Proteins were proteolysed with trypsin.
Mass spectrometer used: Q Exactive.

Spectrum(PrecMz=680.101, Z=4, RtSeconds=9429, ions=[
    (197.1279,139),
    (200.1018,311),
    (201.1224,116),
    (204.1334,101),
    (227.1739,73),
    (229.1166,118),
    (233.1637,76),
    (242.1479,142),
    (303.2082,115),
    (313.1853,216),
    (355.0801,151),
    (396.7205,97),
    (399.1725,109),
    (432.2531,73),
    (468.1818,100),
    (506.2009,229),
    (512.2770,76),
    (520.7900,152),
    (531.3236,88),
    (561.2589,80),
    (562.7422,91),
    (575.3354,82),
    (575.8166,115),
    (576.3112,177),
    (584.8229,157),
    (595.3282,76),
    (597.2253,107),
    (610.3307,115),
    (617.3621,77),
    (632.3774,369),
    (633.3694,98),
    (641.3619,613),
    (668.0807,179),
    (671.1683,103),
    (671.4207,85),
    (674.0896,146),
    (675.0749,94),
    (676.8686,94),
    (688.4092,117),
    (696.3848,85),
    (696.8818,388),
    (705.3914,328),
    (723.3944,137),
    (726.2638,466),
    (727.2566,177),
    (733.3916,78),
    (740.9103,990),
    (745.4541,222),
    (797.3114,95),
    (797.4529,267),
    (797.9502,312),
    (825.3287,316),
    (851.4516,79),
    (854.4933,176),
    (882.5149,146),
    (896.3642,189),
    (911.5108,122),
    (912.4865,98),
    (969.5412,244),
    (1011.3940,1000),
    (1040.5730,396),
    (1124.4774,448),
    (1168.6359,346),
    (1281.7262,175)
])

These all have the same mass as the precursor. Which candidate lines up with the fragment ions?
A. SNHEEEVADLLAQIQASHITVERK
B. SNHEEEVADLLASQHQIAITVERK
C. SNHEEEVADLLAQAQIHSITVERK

A

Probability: 99%
Assignments: 200.1018 = AQ internal | 201.1224 = TV internal | 227.1739 = LL internal | 229.1166 = EV internal | 242.1479 = QI internal | 303.2082 = y2 | 313.1853 = LAQ internal | 432.2531 = y3 | 468.1818 = b4 | 506.2009 = b9^2 | 512.2770 = y9-17^2 | 520.7900 = y9^2 | 531.3236 = y4 | 562.7422 = b10^2 | 575.8166 = y10-18^2 | 576.3112 = y10-17^2 | 584.8229 = y10^2 | 597.2253 = b5 | 632.3774 = y5 | 641.3619 = y11^2 | 696.3848 = y12-18^2 | 696.8818 = y12-17^2 | 705.3914 = y12^2 | 726.2638 = b6 | 740.9103 = y13^2 | 745.4541 = y6 | 797.4529 = y14^2 | 797.9502 = y14^2+i | 825.3287 = b7 | 882.5149 = y7 | 896.3642 = b8 | 911.5108 = y16^2 | 969.5412 = y8 | 1011.3940 = b9 | 1040.5730 = y9 | 1124.4774 = b10 | 1168.6359 = y10 | 1281.7262 = y11